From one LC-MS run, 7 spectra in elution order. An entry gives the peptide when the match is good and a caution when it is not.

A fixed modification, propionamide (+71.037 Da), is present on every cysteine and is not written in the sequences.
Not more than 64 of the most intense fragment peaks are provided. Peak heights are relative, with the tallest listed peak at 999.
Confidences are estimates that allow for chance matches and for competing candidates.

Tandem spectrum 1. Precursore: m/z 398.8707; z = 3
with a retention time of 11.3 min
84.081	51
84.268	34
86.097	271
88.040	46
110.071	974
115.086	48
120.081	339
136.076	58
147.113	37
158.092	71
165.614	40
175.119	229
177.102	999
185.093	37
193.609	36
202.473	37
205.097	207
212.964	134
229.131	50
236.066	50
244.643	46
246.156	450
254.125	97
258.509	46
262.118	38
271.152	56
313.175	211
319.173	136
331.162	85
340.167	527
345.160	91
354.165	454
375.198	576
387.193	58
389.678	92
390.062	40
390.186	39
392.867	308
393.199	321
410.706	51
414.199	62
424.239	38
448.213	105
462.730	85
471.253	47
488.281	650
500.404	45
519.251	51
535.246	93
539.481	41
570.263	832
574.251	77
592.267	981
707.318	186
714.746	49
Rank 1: NRPSDHLEAR
Assignment confidence: 0.99
Modifications: none; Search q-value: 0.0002
Identified fragments: [(175.119, "y1"), (246.156, "y2"), (375.198, "y3"), (488.281, "y4"), (244.643, "y4(2+)"), (313.175, "y5(2+)"), (414.199, "y7(2+)"), (462.730, "y8(2+)"), (271.152, "b2"), (570.263, "b5"), (707.318, "b6"), (354.165, "b6(2+)"), (410.706, "b7(2+)"), (158.092, "y1-NH3"), (229.131, "y2-NH3"), (471.253, "y4-NH3"), (254.125, "b2-NH3"), (345.160, "b6-H2O(2+)"), (392.867, "parent-H2O(3+)"), (393.199, "parent-NH3(3+)"), (185.093, "int. PS"), (86.097, "imm L/I"), (88.040, "imm D"), (110.071, "imm H")]

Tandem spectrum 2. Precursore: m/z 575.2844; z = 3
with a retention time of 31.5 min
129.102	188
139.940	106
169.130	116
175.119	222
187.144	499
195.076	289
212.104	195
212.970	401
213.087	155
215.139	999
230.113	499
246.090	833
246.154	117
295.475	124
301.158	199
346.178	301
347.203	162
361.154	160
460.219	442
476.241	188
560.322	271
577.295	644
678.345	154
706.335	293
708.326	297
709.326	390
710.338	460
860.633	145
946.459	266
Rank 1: KGVQFPSSDAETETAR picked at isotope +1
Assignment confidence: 0.99
Modifications: none; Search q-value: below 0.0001
Identified fragments: [(175.119, "y1"), (246.154, "y2"), (347.203, "y3"), (476.241, "y4"), (577.295, "y5"), (706.335, "y6"), (560.322, "b5"), (946.459, "b9"), (230.113, "y4-NH3(2+)"), (460.219, "int. QFPS")]

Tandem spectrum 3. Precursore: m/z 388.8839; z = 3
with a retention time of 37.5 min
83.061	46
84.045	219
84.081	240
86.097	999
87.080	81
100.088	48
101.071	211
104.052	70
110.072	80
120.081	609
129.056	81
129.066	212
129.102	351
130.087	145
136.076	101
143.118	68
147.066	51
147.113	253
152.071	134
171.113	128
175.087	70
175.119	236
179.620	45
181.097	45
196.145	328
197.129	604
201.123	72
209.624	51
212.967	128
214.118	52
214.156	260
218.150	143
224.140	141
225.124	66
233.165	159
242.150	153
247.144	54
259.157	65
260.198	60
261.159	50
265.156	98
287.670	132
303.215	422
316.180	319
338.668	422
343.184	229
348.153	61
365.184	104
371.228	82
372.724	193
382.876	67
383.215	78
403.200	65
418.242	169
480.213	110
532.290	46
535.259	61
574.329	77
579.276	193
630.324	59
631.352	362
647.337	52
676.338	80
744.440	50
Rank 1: unknown

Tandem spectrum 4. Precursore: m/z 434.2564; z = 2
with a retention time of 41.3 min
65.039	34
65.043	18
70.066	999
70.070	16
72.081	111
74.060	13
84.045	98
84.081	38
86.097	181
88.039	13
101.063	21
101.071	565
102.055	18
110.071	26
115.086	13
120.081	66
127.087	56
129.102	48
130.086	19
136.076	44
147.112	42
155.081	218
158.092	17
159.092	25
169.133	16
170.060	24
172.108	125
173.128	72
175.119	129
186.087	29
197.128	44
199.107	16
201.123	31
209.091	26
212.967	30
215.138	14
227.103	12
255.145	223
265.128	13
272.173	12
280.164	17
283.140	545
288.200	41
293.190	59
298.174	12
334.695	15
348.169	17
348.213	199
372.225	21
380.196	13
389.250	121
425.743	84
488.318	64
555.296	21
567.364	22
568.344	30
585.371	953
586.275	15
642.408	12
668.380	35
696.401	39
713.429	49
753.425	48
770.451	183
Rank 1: PGQPVTLR
Assignment confidence: 0.99
Modifications: none; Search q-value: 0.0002
Identified fragments: [(175.119, "y1"), (288.200, "y2"), (389.250, "y3"), (488.318, "y4"), (585.371, "y5"), (293.190, "y5(2+)"), (713.429, "y6"), (770.451, "y7"), (155.081, "b2"), (283.140, "b3"), (380.196, "b4"), (158.092, "y1-NH3"), (372.225, "y3-NH3"), (567.364, "y5-H2O"), (568.344, "y5-NH3"), (696.401, "y6-NH3"), (348.213, "y6-H2O(2+)"), (753.425, "y7-NH3"), (265.128, "b3-H2O"), (127.087, "a2"), (255.145, "a3"), (425.743, "parent-NH3(2+)"), (169.133, "int. PV-CO"), (173.128, "int. VT-CO"), (186.087, "int. GQ"), (197.128, "int. PV"), (201.123, "int. VT"), (215.138, "int. TL"), (280.164, "int. PVT-H2O"), (298.174, "int. PVT"), (70.066, "imm P"), (72.081, "imm V"), (74.060, "imm T"), (84.045, "imm Q-NH3"), (86.097, "imm L/I"), (101.071, "imm Q")]

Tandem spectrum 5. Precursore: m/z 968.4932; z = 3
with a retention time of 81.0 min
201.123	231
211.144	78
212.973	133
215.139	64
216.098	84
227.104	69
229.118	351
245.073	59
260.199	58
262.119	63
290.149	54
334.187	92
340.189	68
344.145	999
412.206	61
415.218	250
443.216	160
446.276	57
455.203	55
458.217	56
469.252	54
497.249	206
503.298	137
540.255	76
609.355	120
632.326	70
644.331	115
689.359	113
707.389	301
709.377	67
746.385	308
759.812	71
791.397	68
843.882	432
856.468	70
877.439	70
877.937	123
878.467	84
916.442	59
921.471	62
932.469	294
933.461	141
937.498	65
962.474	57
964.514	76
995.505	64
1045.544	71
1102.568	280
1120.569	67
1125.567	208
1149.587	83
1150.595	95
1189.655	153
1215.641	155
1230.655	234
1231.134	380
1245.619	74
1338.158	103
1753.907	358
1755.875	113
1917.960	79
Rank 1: VEDVPIPVHYPPESQLGLWGGEGWLK picked at isotope +1
Assignment confidence: 0.70
Alternative assignments: VEDVPIPVHYPPESQ[+0.9840]LGLWGGEGWLK - 0.10
Identified fragments for the first candidate: [(260.199, "y2"), (446.276, "y3"), (503.298, "y4"), (689.359, "y6"), (746.385, "y7"), (932.469, "y8"), (1045.544, "y9"), (1102.568, "y10"), (1215.641, "y11"), (1753.907, "y16"), (877.439, "y16(2+)"), (1125.567, "y20(2+)"), (1230.655, "y22(2+)"), (229.118, "b2"), (344.145, "b3"), (443.216, "b4"), (1149.587, "b10"), (458.217, "y8-NH3(2+)"), (201.123, "a2"), (415.218, "a4"), (962.474, "parent-NH3(3+)"), (211.144, "int. PI"), (216.098, "int. SQ"), (227.104, "int. PE"), (334.187, "int. PVH"), (497.249, "int. PVHY"), (707.389, "int. PIPVHY"), (877.937, "y16(2+)+i"), (1150.595, "b10+i")]

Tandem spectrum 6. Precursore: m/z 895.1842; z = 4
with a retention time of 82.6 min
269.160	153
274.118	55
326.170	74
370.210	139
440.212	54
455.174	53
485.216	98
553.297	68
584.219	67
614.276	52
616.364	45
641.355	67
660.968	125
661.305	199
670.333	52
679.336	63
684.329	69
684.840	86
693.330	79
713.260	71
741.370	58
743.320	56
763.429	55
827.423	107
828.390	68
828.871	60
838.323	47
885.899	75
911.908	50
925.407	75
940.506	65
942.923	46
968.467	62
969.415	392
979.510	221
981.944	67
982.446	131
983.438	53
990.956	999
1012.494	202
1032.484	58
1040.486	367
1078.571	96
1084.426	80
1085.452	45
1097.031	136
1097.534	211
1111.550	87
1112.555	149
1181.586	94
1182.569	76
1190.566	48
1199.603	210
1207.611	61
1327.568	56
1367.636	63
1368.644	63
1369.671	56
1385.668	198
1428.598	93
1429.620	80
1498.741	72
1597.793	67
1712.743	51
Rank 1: KVANLN[+0.9840]GELGDSWIVPLDNLTKDDPEEEDTHL
Assignment confidence: 0.80
Alternative assignments: KVAN[+0.9840]LNGELGDSWIVPLDNLTKDDPEEEDTHL - 0.15
Identified fragments for the first candidate: [(269.160, "y2"), (370.210, "y3"), (614.276, "y5"), (743.320, "y6"), (969.415, "y8"), (485.216, "y8(2+)"), (1084.426, "y9"), (1327.568, "y11"), (1428.598, "y12"), (885.899, "y15(2+)"), (990.956, "y17(2+)"), (660.968, "y17(3+)"), (1040.486, "y18(2+)"), (1097.031, "y19(2+)"), (641.355, "b6"), (827.423, "b8"), (940.506, "b9"), (1112.555, "b11"), (1199.603, "b12"), (1385.668, "b13"), (693.330, "b13(2+)"), (1498.741, "b14"), (1597.793, "b15"), (981.944, "y17-H2O(2+)"), (982.446, "y17-NH3(2+)"), (979.510, "b10-H2O"), (1181.586, "b12-H2O"), (1182.569, "b12-NH3"), (1367.636, "b13-H2O"), (1368.644, "b13-NH3"), (684.329, "b13-H2O(2+)"), (741.370, "b14-NH3(2+)"), (274.118, "int. SW"), (326.170, "int. PLD"), (440.212, "int. PLDN"), (553.297, "int. PLDNL"), (661.305, "y17(3+)+i"), (1097.534, "y19(2+)+i")]

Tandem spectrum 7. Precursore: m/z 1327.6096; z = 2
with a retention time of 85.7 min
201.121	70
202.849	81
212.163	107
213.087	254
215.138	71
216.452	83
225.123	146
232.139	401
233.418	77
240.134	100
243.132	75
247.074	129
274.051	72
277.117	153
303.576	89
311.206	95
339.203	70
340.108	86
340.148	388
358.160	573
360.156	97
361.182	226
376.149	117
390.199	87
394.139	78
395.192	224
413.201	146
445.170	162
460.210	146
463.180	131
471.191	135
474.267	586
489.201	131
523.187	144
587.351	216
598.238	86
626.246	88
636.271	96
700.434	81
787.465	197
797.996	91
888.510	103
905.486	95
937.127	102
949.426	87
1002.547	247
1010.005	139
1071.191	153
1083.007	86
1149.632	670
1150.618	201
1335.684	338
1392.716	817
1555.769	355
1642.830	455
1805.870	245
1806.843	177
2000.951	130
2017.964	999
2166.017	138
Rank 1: ELDMFPDYSYGWFNTSLILEGR picked at isotope +1
Assignment confidence: 0.99
Modifications: none; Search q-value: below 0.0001
Identified fragments: [(232.139, "y2"), (361.182, "y3"), (474.267, "y4"), (587.351, "y5"), (700.434, "y6"), (787.465, "y7"), (888.510, "y8"), (1002.547, "y9"), (1149.632, "y10"), (1335.684, "y11"), (1392.716, "y12"), (1555.769, "y13"), (1642.830, "y14"), (1805.870, "y15"), (2017.964, "y17"), (1083.007, "y18(2+)"), (243.132, "b2"), (358.160, "b3"), (489.201, "b4"), (636.271, "b5"), (2000.951, "y17-NH3"), (225.123, "b2-H2O"), (340.148, "b3-H2O"), (471.191, "b4-H2O"), (215.138, "a2"), (201.121, "int. SL"), (213.087, "int. PD"), (247.074, "int. DM"), (360.156, "int. LDM"), (376.149, "int. PDY"), (394.139, "int. DMF"), (463.180, "int. PDYS"), (626.246, "int. PDYSY")]

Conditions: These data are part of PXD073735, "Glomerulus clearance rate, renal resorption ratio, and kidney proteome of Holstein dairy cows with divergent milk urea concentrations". Sample species: Bos taurus. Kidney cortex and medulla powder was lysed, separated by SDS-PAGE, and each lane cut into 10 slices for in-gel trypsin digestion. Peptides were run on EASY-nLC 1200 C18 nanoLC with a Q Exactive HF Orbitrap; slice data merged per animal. Digestion was done with trypsin. Mass spectrometer used: Q Exactive HF.